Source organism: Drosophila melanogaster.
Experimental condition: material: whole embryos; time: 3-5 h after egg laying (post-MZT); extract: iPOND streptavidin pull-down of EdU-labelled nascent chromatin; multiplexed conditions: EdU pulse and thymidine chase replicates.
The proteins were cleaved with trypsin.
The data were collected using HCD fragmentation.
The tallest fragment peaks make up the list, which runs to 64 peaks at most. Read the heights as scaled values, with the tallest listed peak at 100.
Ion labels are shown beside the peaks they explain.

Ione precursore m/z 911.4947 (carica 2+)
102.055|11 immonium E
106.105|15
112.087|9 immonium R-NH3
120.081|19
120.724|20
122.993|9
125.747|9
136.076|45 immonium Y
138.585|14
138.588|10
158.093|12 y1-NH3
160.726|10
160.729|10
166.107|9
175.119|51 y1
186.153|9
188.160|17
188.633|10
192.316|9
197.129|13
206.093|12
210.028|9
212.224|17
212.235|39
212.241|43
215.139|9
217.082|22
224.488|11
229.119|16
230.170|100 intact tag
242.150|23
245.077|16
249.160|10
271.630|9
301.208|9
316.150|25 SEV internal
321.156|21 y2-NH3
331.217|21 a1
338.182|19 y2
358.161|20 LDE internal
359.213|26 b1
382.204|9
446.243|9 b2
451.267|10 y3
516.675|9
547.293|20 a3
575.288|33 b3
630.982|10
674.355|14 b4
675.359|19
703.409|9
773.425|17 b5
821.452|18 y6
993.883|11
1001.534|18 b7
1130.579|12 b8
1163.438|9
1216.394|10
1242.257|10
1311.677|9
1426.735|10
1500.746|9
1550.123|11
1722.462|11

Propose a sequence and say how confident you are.
(tmt)-ESEVVLDEIQIYR (confidence 99%)

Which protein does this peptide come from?
GH09096p (cyri, Q7K1H0), residues 49 to 61.

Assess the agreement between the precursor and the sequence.
Calc. m/z 911.4934, error +1.4 ppm.

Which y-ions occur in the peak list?
y1, y2, y3 and y6.